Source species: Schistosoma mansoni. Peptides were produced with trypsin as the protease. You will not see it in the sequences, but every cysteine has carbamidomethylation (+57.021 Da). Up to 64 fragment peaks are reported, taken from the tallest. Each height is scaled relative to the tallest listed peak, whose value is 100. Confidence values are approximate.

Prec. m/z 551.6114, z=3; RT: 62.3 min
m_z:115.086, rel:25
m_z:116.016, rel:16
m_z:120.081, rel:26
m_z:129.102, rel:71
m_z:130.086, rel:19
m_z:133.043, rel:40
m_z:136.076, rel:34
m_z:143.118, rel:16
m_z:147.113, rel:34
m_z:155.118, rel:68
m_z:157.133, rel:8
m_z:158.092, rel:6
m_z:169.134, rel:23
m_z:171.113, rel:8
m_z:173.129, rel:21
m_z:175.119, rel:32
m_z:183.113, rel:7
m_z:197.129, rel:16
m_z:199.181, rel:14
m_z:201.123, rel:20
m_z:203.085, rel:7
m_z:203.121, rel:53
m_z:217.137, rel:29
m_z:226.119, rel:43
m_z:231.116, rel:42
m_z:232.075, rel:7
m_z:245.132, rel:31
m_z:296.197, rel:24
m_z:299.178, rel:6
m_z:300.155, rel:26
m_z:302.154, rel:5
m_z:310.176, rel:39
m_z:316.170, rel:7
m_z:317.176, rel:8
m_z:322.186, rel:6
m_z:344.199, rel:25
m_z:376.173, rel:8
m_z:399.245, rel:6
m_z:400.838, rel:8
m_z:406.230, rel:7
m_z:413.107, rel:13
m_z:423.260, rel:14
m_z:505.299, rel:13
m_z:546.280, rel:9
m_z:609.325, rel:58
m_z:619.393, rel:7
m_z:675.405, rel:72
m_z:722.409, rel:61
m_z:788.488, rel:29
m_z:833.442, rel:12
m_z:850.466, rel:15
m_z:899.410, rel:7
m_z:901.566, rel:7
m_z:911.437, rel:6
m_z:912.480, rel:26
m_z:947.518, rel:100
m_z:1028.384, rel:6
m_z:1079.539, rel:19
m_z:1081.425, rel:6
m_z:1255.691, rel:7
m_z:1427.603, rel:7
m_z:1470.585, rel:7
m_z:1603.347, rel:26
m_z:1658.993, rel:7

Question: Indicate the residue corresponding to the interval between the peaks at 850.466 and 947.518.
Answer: The observed gap, 97.052, agrees with the residue mass of proline (P), 97.053.

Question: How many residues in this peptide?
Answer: Length: 14 residues.

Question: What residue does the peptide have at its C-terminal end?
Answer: Residue: lysine (K).

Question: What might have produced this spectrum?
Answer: VMLMACPQLGELYK
Match confidence: very strong
Runners-up: none

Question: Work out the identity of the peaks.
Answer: 129.102 (y1-H2O) | 130.086 (y1-NH3) | 133.043 (imm(C(cam))) | 136.076 (imm(Y)) | 147.113 (y1) | 203.121 (a2) | 231.116 (b2) | 300.155 (int(LGE)) | 310.176 (y2) | 316.170 (int(LMA)) | 344.199 (b3) | 376.173 (int(MLM)) | 406.230 (y3-NH3) | 423.260 (y3) | 546.280 (b5) | 609.325 (y5) | 722.409 (y6) | 833.442 (y7-NH3) | 850.466 (y7) | 947.518 (y8)

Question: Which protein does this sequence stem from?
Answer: Putative p30 dbc protein (G4VSY1), residues 201 to 214.